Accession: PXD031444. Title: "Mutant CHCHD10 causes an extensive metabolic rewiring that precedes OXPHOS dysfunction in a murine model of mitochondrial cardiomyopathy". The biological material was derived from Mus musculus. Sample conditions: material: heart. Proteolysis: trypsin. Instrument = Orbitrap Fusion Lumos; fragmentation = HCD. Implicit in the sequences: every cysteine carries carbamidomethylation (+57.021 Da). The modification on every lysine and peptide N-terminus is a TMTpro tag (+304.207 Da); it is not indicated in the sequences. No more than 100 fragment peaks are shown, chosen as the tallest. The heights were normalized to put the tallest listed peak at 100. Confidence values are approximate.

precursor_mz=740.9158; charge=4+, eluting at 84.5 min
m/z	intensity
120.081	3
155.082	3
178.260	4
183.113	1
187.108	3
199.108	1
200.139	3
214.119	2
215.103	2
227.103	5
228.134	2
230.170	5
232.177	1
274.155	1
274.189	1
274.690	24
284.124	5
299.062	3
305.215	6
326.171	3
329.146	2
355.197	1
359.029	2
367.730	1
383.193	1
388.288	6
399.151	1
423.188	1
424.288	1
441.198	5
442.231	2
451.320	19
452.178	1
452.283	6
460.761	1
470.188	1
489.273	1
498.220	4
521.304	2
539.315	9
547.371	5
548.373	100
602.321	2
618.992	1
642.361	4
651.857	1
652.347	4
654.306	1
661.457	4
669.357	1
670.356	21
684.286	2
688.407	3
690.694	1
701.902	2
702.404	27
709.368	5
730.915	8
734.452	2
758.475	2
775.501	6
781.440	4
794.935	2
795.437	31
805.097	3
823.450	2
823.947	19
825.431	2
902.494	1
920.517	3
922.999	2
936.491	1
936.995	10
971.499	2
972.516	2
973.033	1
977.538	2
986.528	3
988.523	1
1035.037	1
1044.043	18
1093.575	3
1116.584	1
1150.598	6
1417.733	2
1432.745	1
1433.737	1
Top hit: FSMPGFKGEGPEVDVNLPK, 99%
Calculated mass: 2959.6299 Da | Precursor mass error: +1.4 ppm | From protein: AHNAK nucleoprotein (Ahnak, E9Q616) | Species: Mus musculus
Interpreted peaks: 451.320 y1, 548.373 y2, 274.690 y2++, 661.457 y3, 775.501 y4, 452.283 b1, 539.315 b2, 670.356 b3, 971.499 b6, 702.404 b7++, 730.915 b8++, 795.437 b9++, 823.947 b10++, 936.995 b12++, 986.528 b13++, 1044.043 b14++, 1093.575 b15++, 1150.598 b16++, 758.475 y4-NH3, 521.304 b2-H2O, 652.347 b3-H2O, 1035.037 b14-H2O++, 424.288 a1, 642.361 a3, 155.082 PG internal, 187.108 VD-CO internal, 199.108 PE-CO internal, 200.139 NL-CO internal, 214.119 VN internal, 215.103 VD internal, 227.103 PE internal, 228.134 NL internal, 284.124 EGP internal, 326.171 PEV internal, 329.146 DVN internal, 383.193 GPEV internal, 441.198 PEVD internal, 442.231 DVNL internal, 654.306 PEVDVN internal, 734.452 PGFK internal, 920.517 PGFKGE internal, 120.081 imm. F, 305.215 intact tag